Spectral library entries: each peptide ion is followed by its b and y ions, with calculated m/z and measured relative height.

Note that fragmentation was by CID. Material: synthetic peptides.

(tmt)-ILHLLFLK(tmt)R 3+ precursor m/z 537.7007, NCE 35
175.119 180 y1
266.692 112 y2++
297.202 629 b3++
323.234 34 y3++
343.254 337 b1
353.744 561 b4++
396.768 270 y4++
410.286 528 b5++
453.310 225 y5++
456.338 707 b2
483.821 359 b6++
509.852 999 y6++
540.363 34 b7++
578.382 404 y7++
593.397 797 b3
634.924 674 y8++
645.461 135 y3
706.481 247 b4
718.992 786 b8++
792.529 146 y4
819.565 90 b5
905.613 157 y5
966.634 67 b6
1018.697 67 y6
1079.718 45 b7
1155.756 11 y7

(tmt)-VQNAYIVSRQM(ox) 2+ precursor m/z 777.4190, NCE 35
329.239 250 b1
457.297 250 b2
537.245 107 y4
549.274 36 y9++
571.340 214 b3
613.303 36 y10++
630.867 999 b9++
636.313 178 y5
642.377 321 b4
694.896 678 b10++
749.397 321 y6
805.441 357 b5
912.461 178 y7
918.525 357 b6
983.498 107 y8
1017.593 500 b7
1097.541 107 y9
1104.625 107 b8
1225.599 250 y10
1260.726 71 b9

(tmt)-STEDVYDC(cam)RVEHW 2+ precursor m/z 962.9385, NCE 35
317.202 30 b1
342.156 20 y2
418.250 20 b2
547.292 80 b3
570.267 10 y4
662.319 559 b4
678.309 50 b9++
726.368 20 y5
727.843 20 b10++
761.388 130 b5
792.364 190 b11++
860.894 280 b12++
886.399 999 y6
924.451 90 b6
1001.426 40 y7
1039.478 999 b7
1164.489 80 y8
1199.509 10 b8
1263.557 320 y9
1355.610 20 b9
1378.584 60 y10
1454.678 10 b10
1507.627 10 y11
1583.721 50 b11
1608.675 30 y12

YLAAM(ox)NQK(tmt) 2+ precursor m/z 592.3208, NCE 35
277.155 294 b2
348.192 235 b3
376.276 823 y1
383.210 235 y4++
419.229 529 b4
454.247 999 y6++
504.334 353 y2
510.789 176 y7++
566.264 235 b5
618.377 705 y3
680.307 59 b6
765.413 529 y4
808.366 176 b7
836.450 470 y5
907.487 294 y6